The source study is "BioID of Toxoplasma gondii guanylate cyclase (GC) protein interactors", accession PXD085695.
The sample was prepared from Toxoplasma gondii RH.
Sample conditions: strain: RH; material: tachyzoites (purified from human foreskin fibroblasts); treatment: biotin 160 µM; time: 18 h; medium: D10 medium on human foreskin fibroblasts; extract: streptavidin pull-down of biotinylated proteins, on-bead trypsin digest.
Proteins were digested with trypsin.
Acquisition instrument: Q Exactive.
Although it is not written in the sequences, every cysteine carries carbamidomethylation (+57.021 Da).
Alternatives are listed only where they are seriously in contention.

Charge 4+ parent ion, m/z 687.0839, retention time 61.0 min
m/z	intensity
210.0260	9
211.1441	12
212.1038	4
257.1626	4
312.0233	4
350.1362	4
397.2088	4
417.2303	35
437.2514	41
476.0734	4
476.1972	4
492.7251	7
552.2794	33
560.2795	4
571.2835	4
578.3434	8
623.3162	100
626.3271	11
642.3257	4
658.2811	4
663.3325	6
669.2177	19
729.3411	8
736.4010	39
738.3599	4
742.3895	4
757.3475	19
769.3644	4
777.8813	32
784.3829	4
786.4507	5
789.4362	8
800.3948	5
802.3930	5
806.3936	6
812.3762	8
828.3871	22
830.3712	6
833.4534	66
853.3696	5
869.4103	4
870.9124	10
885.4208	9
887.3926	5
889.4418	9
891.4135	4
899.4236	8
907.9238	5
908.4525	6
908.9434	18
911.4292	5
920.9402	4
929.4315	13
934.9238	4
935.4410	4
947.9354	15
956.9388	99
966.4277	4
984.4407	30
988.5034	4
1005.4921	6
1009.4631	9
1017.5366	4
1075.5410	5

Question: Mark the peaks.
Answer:
211.1441 → int(PL)
257.1626 → y2-NH3
350.1362 → int(ADY)
397.2088 → int(DPLA)
417.2303 → y7²⁺
437.2514 → y3
552.2794 → y4
571.2835 → b5
623.3162 → y5
626.3271 → int(PTRVGD)
642.3257 → b12²⁺
736.4010 → y6
757.3475 → b7
769.3644 → b15-NH3²⁺
777.8813 → b15²⁺
800.3948 → a8
806.3936 → b16²⁺
828.3871 → b8
833.4534 → y7
870.9124 → b17²⁺
899.4236 → b18²⁺
908.9434 → y17²⁺
911.4292 → b9-H2O
929.4315 → b9
947.9354 → b19-H2O²⁺
956.9388 → b19²⁺
1009.4631 → b10-NH3

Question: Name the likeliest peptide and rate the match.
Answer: VGEREGEATPTRVGDGEGDPLADYVR
Confidence: 99%

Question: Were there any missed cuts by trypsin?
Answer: 2 skipped, after R4 and R12.